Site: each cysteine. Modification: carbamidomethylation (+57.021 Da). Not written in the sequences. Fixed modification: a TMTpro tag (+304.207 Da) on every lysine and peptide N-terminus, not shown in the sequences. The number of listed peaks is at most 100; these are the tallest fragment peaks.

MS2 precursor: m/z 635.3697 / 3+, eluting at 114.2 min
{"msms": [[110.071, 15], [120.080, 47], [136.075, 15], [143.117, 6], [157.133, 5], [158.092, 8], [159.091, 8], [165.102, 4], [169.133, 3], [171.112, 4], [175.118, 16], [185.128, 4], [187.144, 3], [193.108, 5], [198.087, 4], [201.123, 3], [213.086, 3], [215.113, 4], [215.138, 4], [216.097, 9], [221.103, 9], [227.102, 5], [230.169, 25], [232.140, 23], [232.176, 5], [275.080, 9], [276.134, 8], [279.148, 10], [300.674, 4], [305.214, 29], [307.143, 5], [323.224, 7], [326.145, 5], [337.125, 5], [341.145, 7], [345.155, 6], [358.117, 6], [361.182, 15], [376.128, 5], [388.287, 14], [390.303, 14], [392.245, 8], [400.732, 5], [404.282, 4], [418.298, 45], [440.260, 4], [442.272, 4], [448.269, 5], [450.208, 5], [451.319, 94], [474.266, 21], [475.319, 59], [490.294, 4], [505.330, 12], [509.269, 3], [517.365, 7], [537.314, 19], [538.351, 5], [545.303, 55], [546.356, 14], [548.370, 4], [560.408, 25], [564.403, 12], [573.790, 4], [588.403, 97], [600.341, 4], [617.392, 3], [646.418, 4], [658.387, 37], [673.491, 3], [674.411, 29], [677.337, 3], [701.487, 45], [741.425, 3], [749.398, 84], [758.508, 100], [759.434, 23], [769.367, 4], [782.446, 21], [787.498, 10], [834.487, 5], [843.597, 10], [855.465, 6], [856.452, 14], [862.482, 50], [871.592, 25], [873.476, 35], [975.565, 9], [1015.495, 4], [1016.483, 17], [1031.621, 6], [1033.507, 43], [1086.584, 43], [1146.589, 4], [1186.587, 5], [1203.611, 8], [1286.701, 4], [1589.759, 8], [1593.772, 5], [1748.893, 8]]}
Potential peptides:
#1 LGILGLCNTLAIEGR - 99%
PTMs: only the fixed ones; Precursor mass error: -0.7 ppm; Intensity explained: 54%; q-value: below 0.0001; Source protein: Peroxisomal multifunctional enzyme type 2 (Hsd17b4, P51660); Measured neutral mass: 1903.087 Da; Order taken from the database: none
Fragment annotation: b5 758.508, b3 588.403, b2 475.319, y5 545.303, b4 701.487, b1 418.298, y9 1033.507, y6 658.387, y8 873.476, cleaved tag 305.214, b6 871.592, a3 560.408, y2 232.140, y7 759.434, y4 474.266, y9-NH3 1016.483, y1 175.118, y3 361.182, y8-NH3 856.452, a1 390.303, a6 843.597, int(CN) 275.080, int(NT) 216.097, y11 1203.611, y1-NH3 158.092, b7 1031.621, int(GI-CO) 143.117, int(CNT-H2O) 358.117, y8-H2O 855.465, int(CNT) 376.128, y11-NH3 1186.587, int(LA-CO) 157.133, int(LA) 185.128, int(GI) 171.112, int(NT-H2O) 198.087, y9-H2O 1015.495, y10 1146.589, int(TL) 215.138, y2-NH3 215.113, a4 673.491, y7-H2O 741.425, int(TL-CO) 187.144

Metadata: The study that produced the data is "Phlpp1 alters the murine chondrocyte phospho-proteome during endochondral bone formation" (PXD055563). Source species: Mus musculus. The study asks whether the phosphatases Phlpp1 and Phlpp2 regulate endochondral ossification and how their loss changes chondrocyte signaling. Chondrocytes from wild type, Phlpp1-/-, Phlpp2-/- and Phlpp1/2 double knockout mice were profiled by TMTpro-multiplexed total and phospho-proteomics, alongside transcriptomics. The sample: material: chondrocytes; extract: total protein (unenriched); fraction: 09. For digestion, trypsin was used. Which instrument? Orbitrap Fusion Lumos.